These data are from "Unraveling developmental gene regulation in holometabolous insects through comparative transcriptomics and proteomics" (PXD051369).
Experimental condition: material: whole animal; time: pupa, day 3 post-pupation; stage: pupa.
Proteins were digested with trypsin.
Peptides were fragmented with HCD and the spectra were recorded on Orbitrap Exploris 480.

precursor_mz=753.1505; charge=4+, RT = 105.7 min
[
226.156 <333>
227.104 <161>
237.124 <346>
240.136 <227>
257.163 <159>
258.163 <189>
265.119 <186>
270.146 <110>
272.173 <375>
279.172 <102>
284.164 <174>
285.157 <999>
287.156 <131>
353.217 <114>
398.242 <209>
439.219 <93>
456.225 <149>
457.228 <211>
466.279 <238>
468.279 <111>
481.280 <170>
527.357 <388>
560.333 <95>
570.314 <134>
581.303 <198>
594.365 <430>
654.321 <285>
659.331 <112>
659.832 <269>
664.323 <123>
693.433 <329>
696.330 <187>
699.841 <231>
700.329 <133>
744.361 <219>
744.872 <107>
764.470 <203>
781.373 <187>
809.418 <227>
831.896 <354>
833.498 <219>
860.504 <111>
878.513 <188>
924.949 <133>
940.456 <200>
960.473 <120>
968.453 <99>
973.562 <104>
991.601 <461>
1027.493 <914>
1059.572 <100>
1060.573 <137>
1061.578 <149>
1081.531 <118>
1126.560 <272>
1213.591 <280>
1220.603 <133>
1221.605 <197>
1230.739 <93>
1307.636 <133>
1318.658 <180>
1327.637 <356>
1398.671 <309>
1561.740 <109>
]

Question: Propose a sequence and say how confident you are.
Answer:
- GNLIPKPASLVASVTYANSVSMLDDKYR (prob. 0.99)

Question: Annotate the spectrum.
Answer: 285.157 b3, 1027.493 y8, 991.601 b10, 594.365 PKPASL internal, 1327.637 y11, 831.896 y14++, 237.124 TY-CO internal, 226.156 PK internal, 1398.671 y12, 1213.591 y10, 1126.560 y9, 466.279 y3, 699.841 y12++, 809.418 y6, 398.242 b4, 940.456 y7, 581.303 y4, 878.513 b9, 781.373 y13++, 696.330 y5, 265.119 TY internal, 481.280 PKPAS internal, 257.163 a3, 924.949 y16++, 664.323 y11++, 960.473 y17++, 860.504 b9-H2O, 1561.740 y13

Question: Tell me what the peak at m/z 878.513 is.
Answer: The peak at m/z 878.513 is the ion b9, which here means the first 9 residues (GNLIPKPAS), charge 1+.

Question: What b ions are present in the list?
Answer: b3, b4, b9 and b10.